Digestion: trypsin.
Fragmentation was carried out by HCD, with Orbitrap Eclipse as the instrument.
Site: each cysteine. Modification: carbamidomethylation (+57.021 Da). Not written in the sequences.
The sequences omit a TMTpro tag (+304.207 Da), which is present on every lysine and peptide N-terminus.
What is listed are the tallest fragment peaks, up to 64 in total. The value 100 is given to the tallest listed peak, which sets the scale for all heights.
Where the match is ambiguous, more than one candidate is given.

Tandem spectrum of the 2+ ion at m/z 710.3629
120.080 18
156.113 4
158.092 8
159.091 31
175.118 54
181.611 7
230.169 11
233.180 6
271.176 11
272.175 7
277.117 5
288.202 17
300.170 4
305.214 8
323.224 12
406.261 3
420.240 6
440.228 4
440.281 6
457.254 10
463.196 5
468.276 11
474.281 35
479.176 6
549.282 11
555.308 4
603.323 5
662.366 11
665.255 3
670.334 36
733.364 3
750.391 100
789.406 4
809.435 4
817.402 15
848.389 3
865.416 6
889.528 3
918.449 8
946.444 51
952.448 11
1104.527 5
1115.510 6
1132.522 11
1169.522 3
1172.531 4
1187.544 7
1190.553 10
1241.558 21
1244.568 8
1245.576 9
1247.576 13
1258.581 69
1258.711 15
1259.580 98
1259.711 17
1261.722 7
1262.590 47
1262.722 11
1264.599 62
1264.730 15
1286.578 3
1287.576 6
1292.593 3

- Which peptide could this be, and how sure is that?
  YSDFEWLR, 0.99

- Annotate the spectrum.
  120.080 [Imm-F] | 158.092 [y1-NH3] | 159.091 [Imm-W] | 175.118 [y1] | 271.176 [y2-NH3] | 272.175 [int(WL-CO)] | 277.117 [int(FE)] | 288.202 [y2] | 300.170 [int(WL)] | 305.214 [intact tag] | 440.281 [a1] | 457.254 [y3-NH3] | 463.196 [int(FEW)] | 468.276 [b1] | 474.281 [y3] | 479.176 [int(SDFE)] | 555.308 [b2] | 603.323 [y4] | 670.334 [b3] | 733.364 [y5-NH3] | 750.391 [y5] | 789.406 [a4] | 817.402 [b4] | 848.389 [y6-NH3] | 865.416 [y6] | 918.449 [a5] | 946.444 [b5] | 952.448 [y7] | 1104.527 [a6] | 1132.522 [b6]

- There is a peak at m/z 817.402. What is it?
  The ion at m/z 817.402 is b4, corresponding to the first 4 residues (YSDF), charge 1+.

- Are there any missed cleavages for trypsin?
  Missed sites: 0.

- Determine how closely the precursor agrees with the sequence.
  The m/z should be 710.3650 in theory, so the error is -3.0 ppm.

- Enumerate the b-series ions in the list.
  b1, b2, b3, b4, b5 and b6.